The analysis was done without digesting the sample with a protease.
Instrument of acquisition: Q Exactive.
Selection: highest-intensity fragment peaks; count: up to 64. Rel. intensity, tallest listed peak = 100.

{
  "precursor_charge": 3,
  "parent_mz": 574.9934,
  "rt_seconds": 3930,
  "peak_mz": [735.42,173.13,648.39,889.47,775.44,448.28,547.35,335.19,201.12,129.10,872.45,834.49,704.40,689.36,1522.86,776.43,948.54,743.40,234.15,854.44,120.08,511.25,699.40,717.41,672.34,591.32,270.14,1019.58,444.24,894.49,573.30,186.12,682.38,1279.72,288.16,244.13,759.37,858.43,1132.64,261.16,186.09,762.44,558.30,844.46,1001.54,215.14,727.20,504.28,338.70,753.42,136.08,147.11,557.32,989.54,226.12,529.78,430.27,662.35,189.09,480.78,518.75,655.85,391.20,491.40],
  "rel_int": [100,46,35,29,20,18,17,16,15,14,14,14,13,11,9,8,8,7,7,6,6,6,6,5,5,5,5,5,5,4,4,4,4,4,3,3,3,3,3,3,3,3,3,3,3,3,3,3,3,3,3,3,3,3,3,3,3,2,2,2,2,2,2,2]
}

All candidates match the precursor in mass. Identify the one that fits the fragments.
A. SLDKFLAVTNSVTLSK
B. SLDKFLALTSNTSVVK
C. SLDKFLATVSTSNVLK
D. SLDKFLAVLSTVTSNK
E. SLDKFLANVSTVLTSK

Option E, SLDKFLANVSTVLTSK. Per candidate, the matched b and y ions number 14 for A, 12 for B, 11 for C, 12 for D and 19 for E.

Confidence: almost certain, 99%
Annotated peaks: y1 at 147.11 | y2 at 234.15 | y3 at 335.19 | y4 at 448.28 | y5 at 547.35 | y6 at 648.39 | y7 at 735.42 | y8 at 834.49 | y9 at 948.54 | y10 at 1019.58 | y11 at 1132.64 | y12 at 1279.72 | y14 at 1522.86 | b2 at 201.12 | b4 at 444.24 | b5 at 591.32 | b6 at 704.40 | b7 at 775.44 | b8 at 889.47 | y1-H2O at 129.10 | y4-H2O at 430.27 | y7-H2O at 717.41 | y14-NH3 2+ at 753.42 | b5-H2O at 573.30 | b8-NH3 at 872.45 | b10-NH3 2+ at 529.78 | a2 at 173.13 | a3 at 288.16 | internal AN at 186.09 | internal ST at 189.09 | internal LT at 215.14 | internal DK at 244.13 | internal FL at 261.16 | internal DKF at 391.20 | internal LDKF at 504.28 | imm F at 120.08